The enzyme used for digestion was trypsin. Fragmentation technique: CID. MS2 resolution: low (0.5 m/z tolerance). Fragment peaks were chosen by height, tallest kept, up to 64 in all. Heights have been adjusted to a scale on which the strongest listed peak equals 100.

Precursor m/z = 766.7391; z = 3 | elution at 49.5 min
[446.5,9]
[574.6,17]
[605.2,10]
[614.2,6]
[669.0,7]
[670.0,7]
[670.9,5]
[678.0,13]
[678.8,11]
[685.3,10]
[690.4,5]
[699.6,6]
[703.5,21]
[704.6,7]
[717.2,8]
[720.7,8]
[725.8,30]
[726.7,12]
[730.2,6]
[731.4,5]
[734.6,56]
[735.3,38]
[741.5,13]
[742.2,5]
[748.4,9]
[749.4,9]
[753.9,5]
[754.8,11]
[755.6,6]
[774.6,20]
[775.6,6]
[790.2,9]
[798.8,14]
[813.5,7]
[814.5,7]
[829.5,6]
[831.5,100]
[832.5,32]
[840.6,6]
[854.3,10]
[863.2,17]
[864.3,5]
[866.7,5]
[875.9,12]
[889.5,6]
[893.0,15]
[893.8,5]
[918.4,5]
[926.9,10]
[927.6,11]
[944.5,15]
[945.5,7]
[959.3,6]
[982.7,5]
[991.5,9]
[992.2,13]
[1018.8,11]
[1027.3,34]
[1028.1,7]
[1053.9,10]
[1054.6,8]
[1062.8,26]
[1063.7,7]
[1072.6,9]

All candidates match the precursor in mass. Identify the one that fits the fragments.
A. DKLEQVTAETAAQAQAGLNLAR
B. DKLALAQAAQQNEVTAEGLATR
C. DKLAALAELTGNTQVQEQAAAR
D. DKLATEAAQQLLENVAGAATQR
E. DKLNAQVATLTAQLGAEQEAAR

The answer is E.

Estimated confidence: 0.99
Interpreted peaks: y4 446.5 | b12-H2O^2+ 605.2 | b13^2+ 678.0 | y6 703.5 | y6 M+1 704.6 | b14-H2O^2+ 725.8 | y14^2+ 730.2 | b14^2+ 734.6 | y7 774.6 | y7 M+1 775.6 | b16^2+ 798.8 | y8-NH3 814.5 | y8 831.5 | y8 M+1 832.5 | b8 840.6 | b17-H2O^2+ 854.3 | b17^2+ 863.2 | y9 944.5 | y9 M+1 945.5 | b19^2+ 991.5 | b20^2+ 1027.3 | b21-H2O^2+ 1053.9 | b21^2+ 1062.8 | y10 1072.6